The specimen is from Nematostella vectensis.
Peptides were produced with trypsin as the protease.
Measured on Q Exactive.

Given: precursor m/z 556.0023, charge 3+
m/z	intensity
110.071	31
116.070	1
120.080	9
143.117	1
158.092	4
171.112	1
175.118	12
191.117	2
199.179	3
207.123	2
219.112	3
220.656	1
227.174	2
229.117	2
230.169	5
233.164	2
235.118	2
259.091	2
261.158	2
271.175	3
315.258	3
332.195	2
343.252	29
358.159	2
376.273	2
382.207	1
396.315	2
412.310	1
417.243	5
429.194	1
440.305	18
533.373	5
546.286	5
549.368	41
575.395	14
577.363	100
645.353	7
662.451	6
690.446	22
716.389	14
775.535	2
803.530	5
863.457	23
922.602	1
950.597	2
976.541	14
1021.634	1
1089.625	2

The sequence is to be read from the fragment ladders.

The precursor is at m/z 556.0023, its charge is 3+, and its neutral mass is 1664.985 Da.

y series, read from the C-terminus, starting from water plus a proton (19.018):
y1 175.118: +156.100 = R
y3 417.243: +242.125 = a gap that may be E + L/I (this step gives no order)
y4 546.286: +129.043 = E
y5 645.353: +99.067 = V
y6 716.389: +71.036 = A
y7 863.457: +147.068 = F
y8 976.541: +113.084 = L/I
y9 1089.625: +113.084 = L/I
Taking the last y ion from MH+ leaves 576.37 = a stretch that the mass alone does not identify

Reading the b ions from the N-terminus, with a proton (1.007) as the start:
b1 343.252: +342.245 = L/I with the terminal +229.16
b2 440.305: +97.053 = P
b3 577.363: +137.058 = H
b4 690.446: +113.083 = L/I
b5 803.530: +113.084 = L/I
b6 950.597: +147.067 = F
b7 1021.634: +71.037 = A

These singly charged ions give only part of the sequence: (+229.16)-LPHLLFAVE(242.125 Da)R. Mass does not tell L from I, so L stands for either.

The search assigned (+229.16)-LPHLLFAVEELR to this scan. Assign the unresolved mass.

242.125 = EL (calculated 242.127)
Peptide mass: 1664.982 Da (calculated).

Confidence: confident, 99%
Fragment matches: {"175.118": "y1+", "417.243": "y3+", "546.286": "y4+", "645.353": "y5+", "716.389": "y6+", "863.457": "y7+", "976.541": "y8+", "1089.625": "y9+", "343.252": "b1+", "440.305": "b2+", "577.363": "b3+", "690.446": "b4+", "803.530": "b5+", "950.597": "b6+", "1021.634": "b7+", "158.092": "y1-NH3+", "271.175": "y2-NH3+", "315.258": "a1+", "412.310": "a2+", "549.368": "a3+", "662.451": "a4+", "775.535": "a5+", "922.602": "a6+", "143.117": "int(AV-CO)", "171.112": "int(AV)", "191.117": "int(FA-CO)", "199.179": "int(LL-CO)", "207.123": "int(PH-CO)", "219.112": "int(FA)", "227.174": "int(LL)", "229.117": "int(VE)", "233.164": "int(LF-CO)", "235.118": "int(PH)", "259.091": "int(EE)", "261.158": "int(LF)", "332.195": "int(LFA)", "358.159": "int(VEE)", "429.194": "int(AVEE)", "110.071": "immonium H", "120.080": "immonium F", "230.169": "tag ion"}